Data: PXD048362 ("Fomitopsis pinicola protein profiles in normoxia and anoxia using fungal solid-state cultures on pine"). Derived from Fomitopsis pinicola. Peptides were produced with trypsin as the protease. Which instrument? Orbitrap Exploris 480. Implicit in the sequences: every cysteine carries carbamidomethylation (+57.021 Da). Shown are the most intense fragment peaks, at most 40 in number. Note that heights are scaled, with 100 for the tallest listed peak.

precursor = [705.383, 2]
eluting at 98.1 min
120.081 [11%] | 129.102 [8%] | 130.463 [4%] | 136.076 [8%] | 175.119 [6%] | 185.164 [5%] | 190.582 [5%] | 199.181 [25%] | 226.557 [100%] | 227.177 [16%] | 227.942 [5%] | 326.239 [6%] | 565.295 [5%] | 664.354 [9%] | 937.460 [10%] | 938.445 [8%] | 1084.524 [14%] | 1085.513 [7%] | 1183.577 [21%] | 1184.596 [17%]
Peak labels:
120.08  immonium F
175.12  y1+
199.18  a2+
227.18  b2+
326.24  b3+
565.30  y4+
664.35  y5+
937.46  y8+
1084.52  y9+
1183.58  y10+
Candidate peptides: {"IIVFGTDVFGWR": "very strong, 99%"}
Modified residues: none
Molecular formula: C69H100N16O16
Monoisotopic mass: 1408.7503 Da
Matched intensity: 43%
Bond coverage: 6 of 11
Neutral mass: 1408.751 Da
Order taken from the database: G5-D7, F9-W11